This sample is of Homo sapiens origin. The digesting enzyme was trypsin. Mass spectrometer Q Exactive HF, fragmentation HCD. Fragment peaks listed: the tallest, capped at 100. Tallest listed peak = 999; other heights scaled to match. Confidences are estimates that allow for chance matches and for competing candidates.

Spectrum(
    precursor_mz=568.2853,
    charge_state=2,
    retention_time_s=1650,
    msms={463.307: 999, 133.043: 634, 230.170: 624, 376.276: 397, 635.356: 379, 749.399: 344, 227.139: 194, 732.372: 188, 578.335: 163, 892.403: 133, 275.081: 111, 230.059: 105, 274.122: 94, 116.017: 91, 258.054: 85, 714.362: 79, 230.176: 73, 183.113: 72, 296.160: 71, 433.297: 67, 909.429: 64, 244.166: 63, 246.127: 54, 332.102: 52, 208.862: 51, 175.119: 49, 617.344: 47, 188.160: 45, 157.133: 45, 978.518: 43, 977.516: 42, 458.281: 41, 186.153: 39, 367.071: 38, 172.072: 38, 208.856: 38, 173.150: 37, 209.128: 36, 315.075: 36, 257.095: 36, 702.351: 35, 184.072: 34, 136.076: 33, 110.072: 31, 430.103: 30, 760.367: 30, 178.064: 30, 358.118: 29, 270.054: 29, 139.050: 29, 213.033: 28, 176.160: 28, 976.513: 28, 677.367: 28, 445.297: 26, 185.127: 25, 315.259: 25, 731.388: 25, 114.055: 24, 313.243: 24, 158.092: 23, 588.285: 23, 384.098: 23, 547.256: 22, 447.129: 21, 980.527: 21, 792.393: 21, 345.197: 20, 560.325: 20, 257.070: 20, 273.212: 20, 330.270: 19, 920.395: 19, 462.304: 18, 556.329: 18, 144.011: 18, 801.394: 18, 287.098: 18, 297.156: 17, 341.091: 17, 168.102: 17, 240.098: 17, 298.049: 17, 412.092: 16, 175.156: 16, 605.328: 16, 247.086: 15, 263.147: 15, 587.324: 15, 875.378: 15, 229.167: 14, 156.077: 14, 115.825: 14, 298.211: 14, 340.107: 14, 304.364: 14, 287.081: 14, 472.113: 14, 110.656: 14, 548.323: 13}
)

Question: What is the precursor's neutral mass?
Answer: Mass (neutral) 1134.556 Da, computed as (m/z − 1.00728) × 2.

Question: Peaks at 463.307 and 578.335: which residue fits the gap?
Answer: The gap is 115.028, which matches aspartate (D), residue mass 115.027.

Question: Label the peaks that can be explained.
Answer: y1+ 376.276; y2+ 463.307; y3+ 578.335; y4+ 635.356; y5+ 749.399; y6+ 909.429; b1+ 114.055; b2+ 227.139; y2-H2O+ 445.297; y3-H2O+ 560.325; y4-H2O+ 617.344; y5-H2O+ 731.388; y5-NH3+ 732.372; y6-NH3+ 892.403; b2-H2O+ 209.128; internal NG 172.072; internal LC[+57.0215]-CO 246.127; internal C[+57.0215]N-CO 247.086; internal LC[+57.0215] 274.122; internal C[+57.0215]N 275.081; internal NGD 287.098; internal C[+57.0215]NG 332.102; internal C[+57.0215]NGD 447.129; immonium C(cam) 133.043; cleaved tag 230.170

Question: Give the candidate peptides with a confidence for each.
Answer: [+42.0106]-ALC[+57.0215]NGDSK[+229.1629]
Certainty: 0.99

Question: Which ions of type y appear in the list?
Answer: y1, y2, y3, y4, y5 and y6.

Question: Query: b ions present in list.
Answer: b1 and b2.